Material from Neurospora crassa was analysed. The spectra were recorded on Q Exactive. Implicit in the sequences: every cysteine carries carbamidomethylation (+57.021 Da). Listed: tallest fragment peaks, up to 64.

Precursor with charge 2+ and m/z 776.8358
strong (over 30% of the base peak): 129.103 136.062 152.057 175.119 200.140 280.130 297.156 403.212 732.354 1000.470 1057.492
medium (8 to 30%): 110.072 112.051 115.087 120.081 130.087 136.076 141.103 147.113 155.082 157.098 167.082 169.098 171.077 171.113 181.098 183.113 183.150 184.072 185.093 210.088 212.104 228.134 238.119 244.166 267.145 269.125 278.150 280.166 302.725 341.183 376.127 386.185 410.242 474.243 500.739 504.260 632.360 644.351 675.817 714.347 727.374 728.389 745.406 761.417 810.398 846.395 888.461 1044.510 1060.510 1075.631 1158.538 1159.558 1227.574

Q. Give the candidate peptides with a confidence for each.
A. NLS[+79.9663]TGPGNPMTPMR
Reliability: confident, 98%
Other possibilities: none found

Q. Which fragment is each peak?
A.
* 155.08 = GP internal
* 175.12 = y1+
* 200.14 = a2+
* 212.10 = NP internal
* 228.13 = b2+
* 269.13 = PGN internal
* 297.16 = b3-H3PO4+
* 386.19 = y3-NH3+
* 403.21 = y3+
* 500.74 = y9++
* 504.26 = y4+
* 714.35 = y6-H2O+
* 732.35 = y6+
* 846.40 = y7+
* 1000.47 = y9+
* 1057.49 = y10+
* 1158.54 = y11+
* 1159.56 = y11+ isotope